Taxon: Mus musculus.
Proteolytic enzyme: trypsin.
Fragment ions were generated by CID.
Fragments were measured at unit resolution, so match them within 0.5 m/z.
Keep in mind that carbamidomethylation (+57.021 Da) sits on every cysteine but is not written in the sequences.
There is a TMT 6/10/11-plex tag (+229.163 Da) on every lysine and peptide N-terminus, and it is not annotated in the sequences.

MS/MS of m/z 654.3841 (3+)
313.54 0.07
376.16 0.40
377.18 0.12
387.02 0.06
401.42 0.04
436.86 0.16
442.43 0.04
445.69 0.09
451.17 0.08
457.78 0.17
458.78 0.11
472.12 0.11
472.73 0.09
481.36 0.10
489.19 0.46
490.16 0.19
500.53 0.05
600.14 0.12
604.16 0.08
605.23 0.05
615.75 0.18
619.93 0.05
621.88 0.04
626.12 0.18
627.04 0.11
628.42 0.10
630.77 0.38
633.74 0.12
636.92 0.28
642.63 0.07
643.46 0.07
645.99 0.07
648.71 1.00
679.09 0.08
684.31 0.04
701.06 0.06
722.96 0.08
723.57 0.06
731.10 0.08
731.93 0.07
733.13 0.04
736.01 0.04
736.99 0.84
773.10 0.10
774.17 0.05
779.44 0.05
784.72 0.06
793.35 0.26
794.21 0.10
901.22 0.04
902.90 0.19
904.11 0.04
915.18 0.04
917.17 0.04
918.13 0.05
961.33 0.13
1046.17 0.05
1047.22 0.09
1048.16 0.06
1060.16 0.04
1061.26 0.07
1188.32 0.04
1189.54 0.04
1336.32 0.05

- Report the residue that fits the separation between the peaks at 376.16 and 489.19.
  A residue mass of 113.08, that of leucine or isoleucine (L/I), matches the observed gap of 113.03.

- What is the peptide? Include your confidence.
  GLFQNTAVQFHLK
Confidence: very strong, 99%

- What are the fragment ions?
  313.54 → y3^2
376.16 → y1
377.18 → y1 M+1
436.86 → b6-H2O^2
445.69 → b6^2
451.17 → y5^2
481.36 → b7^2
489.19 → y2
490.16 → y2 M+1
626.12 → y3
736.99 → b11^2
793.35 → b12^2
961.33 → b7

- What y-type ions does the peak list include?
  y1, y2, y3 and y5.